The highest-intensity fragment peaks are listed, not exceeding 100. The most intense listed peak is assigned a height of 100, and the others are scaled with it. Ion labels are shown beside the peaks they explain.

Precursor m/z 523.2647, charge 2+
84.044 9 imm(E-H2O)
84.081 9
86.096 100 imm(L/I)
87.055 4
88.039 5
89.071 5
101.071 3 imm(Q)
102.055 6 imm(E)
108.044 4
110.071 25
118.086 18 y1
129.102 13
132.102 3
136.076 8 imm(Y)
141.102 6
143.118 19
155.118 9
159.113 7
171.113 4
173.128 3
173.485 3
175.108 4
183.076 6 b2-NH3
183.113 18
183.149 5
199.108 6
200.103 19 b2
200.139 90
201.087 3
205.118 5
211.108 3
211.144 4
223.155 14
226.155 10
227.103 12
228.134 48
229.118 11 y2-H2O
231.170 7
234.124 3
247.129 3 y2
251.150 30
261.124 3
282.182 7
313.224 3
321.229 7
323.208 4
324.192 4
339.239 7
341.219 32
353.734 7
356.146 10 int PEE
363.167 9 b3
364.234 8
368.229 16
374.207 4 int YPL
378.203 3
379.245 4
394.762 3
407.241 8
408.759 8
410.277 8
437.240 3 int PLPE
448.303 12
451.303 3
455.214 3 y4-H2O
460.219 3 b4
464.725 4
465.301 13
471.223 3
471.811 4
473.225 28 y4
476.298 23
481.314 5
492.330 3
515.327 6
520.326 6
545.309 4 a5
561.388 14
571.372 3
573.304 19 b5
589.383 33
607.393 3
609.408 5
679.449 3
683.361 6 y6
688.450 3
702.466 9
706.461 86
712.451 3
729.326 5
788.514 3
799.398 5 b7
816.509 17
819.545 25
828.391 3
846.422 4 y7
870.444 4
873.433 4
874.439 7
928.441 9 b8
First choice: AQYPLPEEV (confidence 0.99)
Elemental formula: C48H72N10O16
Theoretical neutral mass: 1044.5128 Da
Mass error: +2.0 ppm
Cleavages seen: 6 of 8
Source protein: Trans-acting T-cell-specific transcription factor GATA-3 (GATA3, P23771)
Taxon: Homo sapiens
Observed mass: 1044.515 Da
Residues whose order the peaks leave open: A1-Q2, P6-E7
Likely interfering peptide: NLLPKLHIV, 2+, precursor 523.84. Ions: b2 228.134, y2 231.170, b3 341.219, y3 368.229, y4 481.314, y5 609.408, b6 679.449, y6 706.461, b7 816.509, y7 819.545

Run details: The specimen is from Homo sapiens. Experimental condition: run type: fraction series; strain: SK-N-MC expressing HLA-A*02:01; material: cells; health: Ewing sarcoma; treatment: interferon gamma; dose: 100 IU/mL; time: 24 h; extract: HLA class I peptides (bb7.2 immunoprecipitation); fraction: 8. Enzyme field: none; sample not digested. Precursors were fragmented using HCD; instrument: Orbitrap Fusion.